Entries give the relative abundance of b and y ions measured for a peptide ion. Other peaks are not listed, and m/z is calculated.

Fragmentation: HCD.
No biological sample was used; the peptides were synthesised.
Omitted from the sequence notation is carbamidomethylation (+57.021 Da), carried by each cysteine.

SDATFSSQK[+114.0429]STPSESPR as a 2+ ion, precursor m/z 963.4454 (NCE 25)
[272.172, 150] [y2]
[274.103, 30] [b3]
[359.204, 220] [y3]
[375.151, 120] [b4]
[488.246, 30] [y4]
[522.219, 70] [b5]
[575.278, 30] [y5]
[609.251, 80] [b6]
[672.331, 1000] [y6]
[696.284, 40] [b7]
[702.839, 170] [y12²⁺]
[773.379, 310] [y7]
[776.374, 230] [y13²⁺]
[824.342, 110] [b8]
[826.897, 200] [y14²⁺]
[860.411, 510] [y8]
[862.416, 240] [y15²⁺]
[1066.480, 230] [b9]
[1102.549, 350] [y9]
[1153.512, 120] [b10]
[1230.607, 160] [y10]
[1254.560, 280] [b11]
[1317.639, 290] [y11]
[1404.671, 410] [y12]
[1551.740, 70] [y13]
[1567.687, 80] [b14]

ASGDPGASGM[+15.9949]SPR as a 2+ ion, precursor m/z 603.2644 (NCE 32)
[159.076, 150] [b2]
[216.098, 20] [b3]
[272.172, 30] [y2]
[331.125, 180] [b4]
[359.204, 30] [y3]
[428.178, 30] [b5]
[438.206, 1000] [y9²⁺]
[485.199, 30] [b6]
[495.719, 30] [y10²⁺]
[556.236, 50] [b7]
[563.261, 90] [y5]
[643.268, 10] [b8]
[650.293, 200] [y6]
[721.330, 90] [y7]
[778.351, 200] [y8]
[875.404, 490] [y9]
[990.431, 10] [y10]
[1047.452, 30] [y11]

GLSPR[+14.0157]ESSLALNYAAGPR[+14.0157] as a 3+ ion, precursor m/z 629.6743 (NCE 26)
[171.113, 50] [b2]
[189.135, 20] [y1]
[258.145, 30] [b3]
[286.187, 60] [y2]
[324.677, 40] [y6²⁺]
[343.209, 400] [y3]
[381.698, 40] [y7²⁺]
[414.246, 800] [y4]
[414.714, 10] [b8²⁺]
[438.240, 30] [y8²⁺]
[471.256, 70] [b9²⁺]
[485.283, 1000] [y5]
[506.775, 340] [b10²⁺]
[563.317, 180] [b11²⁺]
[620.338, 220] [b12²⁺]
[648.346, 600] [y6]
[701.870, 260] [b13²⁺]
[737.388, 50] [b14²⁺]
[741.389, 40] [b7]
[762.389, 700] [y7]
[815.439, 60] [y15²⁺]
[828.421, 110] [b8]
[858.955, 80] [y16²⁺]
[875.473, 220] [y8]
[941.505, 180] [b9]
[946.510, 80] [y9]
[1012.542, 600] [b10]
[1125.626, 180] [b11]
[1239.669, 100] [b12]

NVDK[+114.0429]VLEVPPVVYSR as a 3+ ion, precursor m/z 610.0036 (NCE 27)
[175.119, 20] [y1]
[214.119, 40] [b2]
[360.706, 90] [y6²⁺]
[409.232, 1000] [y7²⁺]
[425.214, 20] [y3]
[456.743, 30] [b7²⁺]
[458.766, 20] [y8²⁺]
[506.277, 20] [b8²⁺]
[524.283, 50] [y4]
[623.351, 40] [y5]
[670.352, 50] [b5]
[720.404, 310] [y6]
[783.436, 30] [b6]
[817.457, 510] [y7]
[912.479, 150] [b7]
[916.525, 30] [y8]
[1011.547, 150] [b8]
[1045.568, 20] [y9]

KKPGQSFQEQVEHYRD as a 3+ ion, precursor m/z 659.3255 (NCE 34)
[129.102, 1000] [b2²⁺]
[134.045, 30] [y1]
[257.197, 170] [b2]
[290.146, 70] [y2]
[295.638, 60] [y4²⁺]
[409.693, 20] [y6²⁺]
[451.248, 10] [b8²⁺]
[453.209, 160] [y3]
[515.769, 20] [b9²⁺]
[538.244, 20] [y8²⁺]
[579.799, 20] [b10²⁺]
[590.268, 250] [y4]
[675.807, 10] [y10²⁺]
[719.311, 260] [y5]
[773.430, 20] [b7]
[783.353, 20] [y12²⁺]
[811.863, 60] [y13²⁺]
[818.379, 140] [y6]
[860.390, 280] [y14²⁺]
[924.437, 40] [y15²⁺]
[946.438, 100] [y7]
[1075.480, 90] [y8]
[1203.539, 50] [y9]
[1350.607, 20] [y10]

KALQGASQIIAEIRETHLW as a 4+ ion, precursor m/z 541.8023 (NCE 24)
[205.097, 50] [y1]
[249.655, 30] [b5²⁺]
[285.174, 70] [b6²⁺]
[313.223, 20] [b3]
[318.181, 40] [y2]
[328.690, 60] [b7²⁺]
[392.719, 90] [b8²⁺]
[423.231, 110] [y10³⁺]
[441.282, 30] [b4]
[449.261, 80] [b9²⁺]
[460.926, 70] [y11³⁺]
[477.761, 50] [y7²⁺]
[498.303, 140] [b5]
[503.612, 40] [y12³⁺]
[505.803, 20] [b10²⁺]
[532.623, 80] [y13³⁺]
[541.322, 130] [b11²⁺]
[569.341, 200] [b6]
[577.801, 400] [y9²⁺]
[616.343, 10] [b17³⁺]
[634.343, 1000] [y10²⁺]
[656.373, 70] [b7]
[690.885, 590] [y11²⁺]
[754.915, 100] [y12²⁺]
[784.431, 250] [b8]
[798.431, 100] [y13²⁺]
[897.515, 70] [b9]